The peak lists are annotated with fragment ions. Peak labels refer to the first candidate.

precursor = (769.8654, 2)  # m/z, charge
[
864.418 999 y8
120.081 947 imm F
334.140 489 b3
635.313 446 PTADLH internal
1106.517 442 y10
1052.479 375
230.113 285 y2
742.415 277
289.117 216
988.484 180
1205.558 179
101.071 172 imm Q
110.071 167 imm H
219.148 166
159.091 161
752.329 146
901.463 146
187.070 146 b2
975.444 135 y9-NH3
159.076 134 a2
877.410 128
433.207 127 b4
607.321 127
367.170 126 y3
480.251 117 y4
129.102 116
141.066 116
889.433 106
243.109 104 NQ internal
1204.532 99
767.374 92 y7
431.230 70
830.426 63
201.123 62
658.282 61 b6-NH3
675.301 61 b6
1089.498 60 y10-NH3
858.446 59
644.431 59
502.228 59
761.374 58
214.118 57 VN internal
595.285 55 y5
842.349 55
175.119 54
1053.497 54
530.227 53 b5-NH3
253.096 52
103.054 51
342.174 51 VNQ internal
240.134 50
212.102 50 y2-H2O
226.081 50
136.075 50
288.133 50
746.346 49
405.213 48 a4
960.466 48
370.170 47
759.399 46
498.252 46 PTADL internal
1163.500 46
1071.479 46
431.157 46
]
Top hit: N[+0.9840]AFVNQPTADLHPN
Assignment confidence: 99%
Formula: C67H99N19O23
Theoretical neutral mass: 1537.7161 Da
Intensity explained: 59%
Organism: Homo sapiens
Precursor neutral mass: 1537.716 Da

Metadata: Source species: Homo sapiens. Sample conditions: fraction: 09. Fragmented using HCD.